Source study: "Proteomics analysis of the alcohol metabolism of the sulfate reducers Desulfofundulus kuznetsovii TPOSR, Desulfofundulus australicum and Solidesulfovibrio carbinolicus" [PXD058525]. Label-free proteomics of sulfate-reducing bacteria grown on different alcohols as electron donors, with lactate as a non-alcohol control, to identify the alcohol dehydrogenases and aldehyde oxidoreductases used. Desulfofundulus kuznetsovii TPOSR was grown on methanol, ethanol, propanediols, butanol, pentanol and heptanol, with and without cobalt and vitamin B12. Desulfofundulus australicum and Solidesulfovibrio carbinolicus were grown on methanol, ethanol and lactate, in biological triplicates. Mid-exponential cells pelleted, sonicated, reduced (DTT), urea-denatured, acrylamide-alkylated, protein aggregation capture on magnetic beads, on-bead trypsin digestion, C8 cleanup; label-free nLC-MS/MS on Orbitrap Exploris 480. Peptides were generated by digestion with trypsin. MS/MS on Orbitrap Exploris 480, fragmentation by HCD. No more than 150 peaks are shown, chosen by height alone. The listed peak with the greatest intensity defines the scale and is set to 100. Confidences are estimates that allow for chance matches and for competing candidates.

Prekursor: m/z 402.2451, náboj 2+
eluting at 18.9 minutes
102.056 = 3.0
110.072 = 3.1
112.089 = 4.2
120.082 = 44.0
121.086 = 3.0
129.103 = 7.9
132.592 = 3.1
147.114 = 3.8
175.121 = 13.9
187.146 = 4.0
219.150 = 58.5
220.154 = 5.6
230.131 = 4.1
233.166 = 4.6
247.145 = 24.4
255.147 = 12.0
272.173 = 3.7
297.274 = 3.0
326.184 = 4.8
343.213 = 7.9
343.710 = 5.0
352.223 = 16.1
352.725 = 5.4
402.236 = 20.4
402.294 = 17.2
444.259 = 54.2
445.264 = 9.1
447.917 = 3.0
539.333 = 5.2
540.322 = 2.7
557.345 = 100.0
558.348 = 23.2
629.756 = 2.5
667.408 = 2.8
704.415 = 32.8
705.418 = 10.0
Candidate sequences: {"VFLTAPR": 0.99}
PTMs: none | Chemical formula: C38H62N10O9 | Theoretical neutral mass: 802.4701 Da | Matched intensity: 80% | Bonds covered: 6 of 6 | From protein: ABC transporter ATP-binding protein (C3Y92_10825, A0A4P6HR04) | Location: 139-145 | Neutral mass: 802.476 Da
Assigned peaks:
y1	175.121
y2	272.173
y3	343.213
y4	444.259
y5	557.345
y6	704.415
b2	247.145
y2-NH3	255.147
y3-NH3	326.184
y5-H2O	539.333
y5-NH3	540.322
y6-H2O++	343.710
a2	219.150
Imm-R-NH3	112.089
Imm-F	120.082
Imm-F iso1	121.086
a2 iso1	220.154
y4 iso1	445.264
y5 iso1	558.348
y6 iso1	705.418